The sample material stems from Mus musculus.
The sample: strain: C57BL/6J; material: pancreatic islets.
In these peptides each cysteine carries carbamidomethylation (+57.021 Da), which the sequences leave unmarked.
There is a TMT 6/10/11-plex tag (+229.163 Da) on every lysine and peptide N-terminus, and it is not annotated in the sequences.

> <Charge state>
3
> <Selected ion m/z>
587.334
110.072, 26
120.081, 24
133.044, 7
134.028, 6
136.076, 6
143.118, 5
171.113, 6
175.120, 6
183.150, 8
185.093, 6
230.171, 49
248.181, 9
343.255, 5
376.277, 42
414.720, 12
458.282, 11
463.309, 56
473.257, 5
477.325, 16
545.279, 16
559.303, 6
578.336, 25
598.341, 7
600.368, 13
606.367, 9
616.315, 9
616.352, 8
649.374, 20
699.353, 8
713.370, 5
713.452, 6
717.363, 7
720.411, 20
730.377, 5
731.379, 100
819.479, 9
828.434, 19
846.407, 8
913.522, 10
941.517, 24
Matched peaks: [(376.277, "y_1 +K"), (463.309, "y_2 +S"), (578.336, "y_3 +D"), (649.374, "y_4 +A"), (720.411, "y_5 +A"), (819.479, "y_6 +V"), (473.257, "y_12+++"), (343.255, "b_1 +L"), (458.282, "b_2 +N[+0.9840]"), (616.352, "b_4 +GT"), (731.379, "b_5 +D"), (828.434, "b_6 +P"), (941.517, "b_7 +I"), (598.341, "b_4-H2O"), (713.370, "b_5-H2O"), (913.522, "a_7"), (143.118, "internal VA-CO"), (171.113, "internal VA"), (230.171, "whole tag")]
Proposed sequence: LN[+0.9840]GTDPIVAADSK 99%
Chemical formula: C71[13C]8H132N16[15N]2O26 | Calculated monoisotopic mass: 1758.9769 Da | Cleavages seen: 11 of 12 | Source protein: Prolow-density lipoprotein receptor-related protein 1 (Lrp1, Q91ZX7) | Residues: 4075-4087